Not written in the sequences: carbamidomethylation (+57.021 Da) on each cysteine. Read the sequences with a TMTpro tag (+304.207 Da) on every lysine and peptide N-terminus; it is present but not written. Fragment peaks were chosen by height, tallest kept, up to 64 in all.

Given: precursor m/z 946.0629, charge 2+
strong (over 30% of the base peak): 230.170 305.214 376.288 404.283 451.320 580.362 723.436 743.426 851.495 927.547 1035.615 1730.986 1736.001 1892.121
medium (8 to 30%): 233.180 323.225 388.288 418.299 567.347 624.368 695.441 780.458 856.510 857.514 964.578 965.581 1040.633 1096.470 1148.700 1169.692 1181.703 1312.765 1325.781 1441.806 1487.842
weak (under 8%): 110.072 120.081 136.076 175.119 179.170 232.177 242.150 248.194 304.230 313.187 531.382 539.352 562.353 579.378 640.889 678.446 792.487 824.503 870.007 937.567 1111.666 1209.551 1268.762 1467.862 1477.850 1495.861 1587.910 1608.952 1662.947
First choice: VYGVGALALYEK
Conf.: firm
Mods: only the fixed ones | Monoisotopic mass: 1890.1112 Da | Precursor error: +0.0 ppm | Bonds covered: 11 of 11 | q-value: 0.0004 | Taxon: Python bivittatus | Residues whose order the peaks leave open: none
Fragment assignments: 451.320: y_1+; 580.362: y_2+; 743.426: y_3+; 856.510: y_4+; 927.547: y_5+; 1040.633: y_6+; 1111.666: y_7+; 1487.842: y_11+; 404.283: b_1+; 567.347: b_2+; 624.368: b_3+; 723.436: b_4+; 780.458: b_5+; 851.495: b_6+; 964.578: b_7+; 1035.615: b_8+; 1148.700: b_9+; 562.353: y_2-H2O+; 376.288: a_1+; 539.352: a_2+; 695.441: a_4+; 242.150: GAL internal; 313.187: GALA internal; 136.076: Y immonium; 305.214: tag ion; 857.514: y_4+ isotope

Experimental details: The sample was taken from Python bivittatus. Experimental condition: material: heart ventricle tissue; mixed: pooled feeding timepoints (TMT multiplex). Proteins were cut into peptides with trypsin. Instrument: Q Exactive HF-X. Multiply charged fragments may be listed at their singly charged m/z, since the data were charge-deconvoluted.